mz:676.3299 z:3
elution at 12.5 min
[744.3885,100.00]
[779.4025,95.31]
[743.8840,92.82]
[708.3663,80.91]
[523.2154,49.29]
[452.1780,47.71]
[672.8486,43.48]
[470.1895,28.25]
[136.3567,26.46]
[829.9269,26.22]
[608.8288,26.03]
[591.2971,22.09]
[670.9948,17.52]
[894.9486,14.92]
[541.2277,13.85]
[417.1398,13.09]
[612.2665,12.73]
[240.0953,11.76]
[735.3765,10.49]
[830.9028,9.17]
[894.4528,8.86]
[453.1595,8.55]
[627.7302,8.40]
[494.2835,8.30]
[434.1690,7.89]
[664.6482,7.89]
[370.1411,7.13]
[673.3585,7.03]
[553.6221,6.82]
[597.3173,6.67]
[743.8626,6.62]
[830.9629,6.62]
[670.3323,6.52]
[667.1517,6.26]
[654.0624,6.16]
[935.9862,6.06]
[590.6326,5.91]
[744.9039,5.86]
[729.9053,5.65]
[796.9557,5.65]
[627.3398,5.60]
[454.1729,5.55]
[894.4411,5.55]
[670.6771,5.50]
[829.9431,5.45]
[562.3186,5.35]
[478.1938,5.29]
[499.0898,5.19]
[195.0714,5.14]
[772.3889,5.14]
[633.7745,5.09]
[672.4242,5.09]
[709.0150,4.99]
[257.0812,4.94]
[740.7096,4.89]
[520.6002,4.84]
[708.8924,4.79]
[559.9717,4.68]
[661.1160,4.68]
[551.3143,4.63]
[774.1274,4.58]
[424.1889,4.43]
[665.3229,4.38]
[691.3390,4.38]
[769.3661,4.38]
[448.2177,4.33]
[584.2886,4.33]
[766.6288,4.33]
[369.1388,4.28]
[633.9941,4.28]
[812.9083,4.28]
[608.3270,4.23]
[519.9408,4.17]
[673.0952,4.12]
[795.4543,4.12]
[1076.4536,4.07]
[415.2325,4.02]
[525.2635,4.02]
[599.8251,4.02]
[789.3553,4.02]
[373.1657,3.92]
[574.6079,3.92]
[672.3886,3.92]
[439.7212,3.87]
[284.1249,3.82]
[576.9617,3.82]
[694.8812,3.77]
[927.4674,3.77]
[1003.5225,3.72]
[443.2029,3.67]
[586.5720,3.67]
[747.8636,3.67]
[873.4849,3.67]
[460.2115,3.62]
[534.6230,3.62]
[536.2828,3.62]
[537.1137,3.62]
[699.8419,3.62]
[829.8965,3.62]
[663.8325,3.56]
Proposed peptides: {"(pyro)-QQETAAAETETRTHTLTR": "highly likely, 90%"}
Modifications: cyclisation to pyroglutamate on the N-terminus
Formula: C82H135N27O33
Monoisotopic mass: 2025.9716 Da
Mass error: -1.8 ppm
Intensity explained: 58%
Bond coverage: 7 of 17
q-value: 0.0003
Protein match: Neurosecretory protein VGF (Vgf, Q0VGU4)
Location: 180-197
Organism: Mus musculus
Neutral mass: 2025.968 Da
Residues the ladder does not order: Q1-Q2, T9-R18
Identified fragments: 608.3270 y(10)++, 672.8486 y(11)++, 708.3663 y(12)++, 743.8840 y(13)++, 779.4025 y(14)++, 829.9269 y(15)++, 553.6221 y(15)+++, 894.4528 y(16)++, 240.0953 b(2), 369.1388 b(3), 470.1895 b(4), 541.2277 b(5), 612.2665 b(6), 735.3765 y(13)-NH3++, 452.1780 b(4)-H2O, 453.1595 b(4)-NH3, 523.2154 b(5)-H2O, 670.3323 parent-H2O+++, 744.3885 y(13)++ iso1, 894.9486 y(16)++ iso1

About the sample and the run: Origin (species): Mus musculus. Sample details: material: hippocampus; extract: endogenous peptide extract. The peptides were analyzed without enzymatic digestion. Instrument used: timsTOF HT.